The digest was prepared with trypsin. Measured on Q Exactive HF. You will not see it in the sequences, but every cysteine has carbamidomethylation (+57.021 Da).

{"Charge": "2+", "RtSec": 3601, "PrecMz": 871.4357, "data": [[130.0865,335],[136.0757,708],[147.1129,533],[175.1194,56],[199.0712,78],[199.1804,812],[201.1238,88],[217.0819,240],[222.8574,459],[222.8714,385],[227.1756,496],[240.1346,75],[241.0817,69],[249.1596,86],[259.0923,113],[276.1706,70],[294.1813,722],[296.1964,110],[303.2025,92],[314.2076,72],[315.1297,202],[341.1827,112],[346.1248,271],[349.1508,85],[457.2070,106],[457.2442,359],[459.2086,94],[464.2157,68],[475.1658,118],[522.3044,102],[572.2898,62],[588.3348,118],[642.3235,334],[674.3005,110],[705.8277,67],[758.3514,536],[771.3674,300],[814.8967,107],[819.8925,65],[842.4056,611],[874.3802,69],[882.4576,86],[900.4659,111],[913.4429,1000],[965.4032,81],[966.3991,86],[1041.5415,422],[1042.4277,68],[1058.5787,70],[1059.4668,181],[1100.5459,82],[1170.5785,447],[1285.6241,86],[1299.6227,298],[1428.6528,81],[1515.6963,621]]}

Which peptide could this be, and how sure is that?
ILSEEEKAAENAYFK, probability 0.99

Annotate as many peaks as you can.
y1 (147.1129) | y2 (294.1813) | y3 (457.2442) | y5 (642.3235) | y6 (771.3674) | y7 (842.4056) | y8 (913.4429) | y9 (1041.5415) | y10 (1170.5785) | y11 (1299.6227) | y12 (1428.6528) | y13 (1515.6963) | y13^2 (758.3514) | y14^2 (814.8967) | b2 (227.1756) | b3 (314.2076) | b5 (572.2898) | b8 (900.4659) | b10 (1100.5459) | b12 (1285.6241) | y1-NH3 (130.0865) | y2-H2O (276.1706) | y12-H2O^2 (705.8277) | b3-H2O (296.1964) | b8-H2O (882.4576) | a2 (199.1804) | internal SE-H2O (199.0712) | internal LS (201.1238) | internal SE (217.0819) | internal EE-H2O (241.0817) | internal EE (259.0923) | internal AEN (315.1297) | internal SEE (346.1248) | internal NAY (349.1508) | internal LSEE (459.2086) | internal SEEE (475.1658) | imm(Y) (136.0757)